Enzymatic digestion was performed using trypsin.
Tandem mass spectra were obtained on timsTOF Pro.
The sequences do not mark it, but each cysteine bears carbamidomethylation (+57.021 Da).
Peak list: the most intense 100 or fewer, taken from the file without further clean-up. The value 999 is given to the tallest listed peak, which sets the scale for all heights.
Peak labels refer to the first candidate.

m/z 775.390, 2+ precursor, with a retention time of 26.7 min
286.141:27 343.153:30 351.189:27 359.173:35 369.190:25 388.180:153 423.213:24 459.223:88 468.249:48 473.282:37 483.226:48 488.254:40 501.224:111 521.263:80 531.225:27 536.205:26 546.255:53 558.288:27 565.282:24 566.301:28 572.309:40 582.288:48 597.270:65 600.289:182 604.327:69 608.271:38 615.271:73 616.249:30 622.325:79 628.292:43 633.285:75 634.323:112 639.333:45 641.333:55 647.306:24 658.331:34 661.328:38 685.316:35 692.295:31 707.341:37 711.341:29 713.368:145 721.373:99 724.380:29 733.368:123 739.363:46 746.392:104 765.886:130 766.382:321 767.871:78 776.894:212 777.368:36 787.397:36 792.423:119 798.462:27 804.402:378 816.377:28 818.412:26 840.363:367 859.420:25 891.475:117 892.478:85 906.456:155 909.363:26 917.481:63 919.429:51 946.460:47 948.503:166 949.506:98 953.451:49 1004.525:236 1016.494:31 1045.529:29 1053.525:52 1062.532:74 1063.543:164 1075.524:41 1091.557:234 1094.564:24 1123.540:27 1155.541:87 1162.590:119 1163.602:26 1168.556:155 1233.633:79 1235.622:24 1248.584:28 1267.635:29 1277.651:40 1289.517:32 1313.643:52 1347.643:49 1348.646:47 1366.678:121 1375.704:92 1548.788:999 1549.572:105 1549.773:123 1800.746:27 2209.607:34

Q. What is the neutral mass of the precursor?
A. The calculation (m/z − 1.00728) × 2 returns 1548.765 Da.

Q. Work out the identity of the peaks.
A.
| m/z | ion |
|---|---|
| 473.282 | y4 |
| 604.327 | y5 |
| 733.368 | y6 |
| 804.402 | y7 |
| 917.481 | y8 |
| 1004.525 | y9 |
| 1091.557 | y10 |
| 1162.590 | y11 |
| 1233.633 | y12 |
| 1375.704 | y14 |
| 388.180 | b5 |
| 459.223 | b6 |
| 546.255 | b7 |
| 633.285 | b8 |
| 946.460 | b11 |
| 615.271 | b8-H2O |
| 766.382 | prec-H2O²⁺ |
| 1549.773 | prec |
| 1163.602 | y11 M+1 |

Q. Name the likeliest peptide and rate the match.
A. SSAAAASSLAEMNALR
Conf.: confident

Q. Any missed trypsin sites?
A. None present.

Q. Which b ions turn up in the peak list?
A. b5, b6, b7, b8 and b11.